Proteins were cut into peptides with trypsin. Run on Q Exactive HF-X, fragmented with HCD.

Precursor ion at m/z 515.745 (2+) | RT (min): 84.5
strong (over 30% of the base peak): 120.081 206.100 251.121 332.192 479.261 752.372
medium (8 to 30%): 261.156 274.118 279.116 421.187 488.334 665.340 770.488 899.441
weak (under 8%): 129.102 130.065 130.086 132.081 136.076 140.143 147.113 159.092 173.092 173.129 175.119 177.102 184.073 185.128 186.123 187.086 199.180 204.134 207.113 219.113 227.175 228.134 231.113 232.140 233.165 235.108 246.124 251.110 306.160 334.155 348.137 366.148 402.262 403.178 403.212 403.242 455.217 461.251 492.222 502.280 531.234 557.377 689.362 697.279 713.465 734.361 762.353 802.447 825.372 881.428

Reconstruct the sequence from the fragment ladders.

Neutral mass 1029.475 Da (precursor m/z 515.745, 2+).

The y ions, taken from the C-terminus, build up from water plus a proton (19.018):
y1 147.113: +128.095 = K
y2 204.134: +57.021 = G
y3 261.156: +57.022 = G
y4 332.192: +71.036 = A
y5 479.261: +147.069 = F
y6 665.340: +186.079 = W
y7 752.372: +87.032 = S
y8 899.441: +147.069 = F
How far from the last y ion to MH+? 131.04 = M

b ions in order from the N-terminus, measured from a proton (1.007):
b2 279.116: +278.109 = a gap consistent with D + Y, or F + M
b3 366.148: +87.032 = S

Peptide matched to the spectrum: MFSWFAGGK, computed mass 1029.474 Da.

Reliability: confident
Matched peaks: {"120.081": "imm F", "129.102": "y1-H2O", "130.086": "y1-NH3", "147.113": "y1", "159.092": "imm W", "186.123": "y2-H2O", "204.134": "y2", "207.113": "int FS-CO", "219.113": "int FA", "235.108": "int FS", "246.124": "int SW-CO", "251.121": "a2", "261.156": "y3", "274.118": "int SW", "279.116": "b2", "306.160": "int WF-CO", "332.192": "y4", "334.155": "int WF", "348.137": "b3-H2O", "366.148": "b3", "403.178": "int FSW-H2O", "421.187": "int FSW", "479.261": "y5", "492.222": "int SWFA", "665.340": "y6", "734.361": "y7-H2O", "752.372": "y7", "881.428": "y8-H2O", "899.441": "y8"}